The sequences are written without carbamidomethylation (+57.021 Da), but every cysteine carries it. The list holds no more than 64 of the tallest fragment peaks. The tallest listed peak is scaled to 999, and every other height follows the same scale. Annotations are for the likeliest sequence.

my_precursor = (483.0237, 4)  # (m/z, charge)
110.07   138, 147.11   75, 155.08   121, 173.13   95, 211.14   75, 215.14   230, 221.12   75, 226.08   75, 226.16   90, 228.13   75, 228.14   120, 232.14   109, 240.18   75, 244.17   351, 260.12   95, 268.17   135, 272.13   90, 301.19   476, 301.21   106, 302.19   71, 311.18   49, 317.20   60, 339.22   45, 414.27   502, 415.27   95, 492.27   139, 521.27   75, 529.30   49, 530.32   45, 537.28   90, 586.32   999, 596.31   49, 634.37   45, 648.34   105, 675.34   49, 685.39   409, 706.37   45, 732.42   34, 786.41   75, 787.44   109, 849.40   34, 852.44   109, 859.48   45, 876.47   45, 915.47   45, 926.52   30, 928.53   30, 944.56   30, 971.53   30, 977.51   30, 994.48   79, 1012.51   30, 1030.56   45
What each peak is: y1 +K at 147.11, y2 +P at 244.17, y3 +G at 301.19, y4 +I at 414.27, y5 +D at 529.30, y6 +G at 586.32, y7 +V at 685.39, b10 at 1030.56, b6-18 at 648.34, b8-17 at 859.48, a2 at 215.14, internal PG at 155.08, internal PL at 211.14, internal VGD at 272.13, imm H at 110.07
Sequences that fit:
1. EIGTHKPLPGITVGDIGPK	0.90
Monoisotopic mass: 1928.0731 Da
Mass error: -3.8 ppm
Intensity explained: 59%
Bond coverage: 8 of 18
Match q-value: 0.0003
Neutral mass: 1928.066 Da
Order not shown by the fragments: E1-G10, I11-T12

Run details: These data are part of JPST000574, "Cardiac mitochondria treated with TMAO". Sample from Mus musculus. Recorded for this sample: run type: fraction series; material: cardiac mitochondria; extract: SDS-PAGE in-gel tryptic digest. Digested with trypsin. The instrument in this experiment was TripleTOF 5600.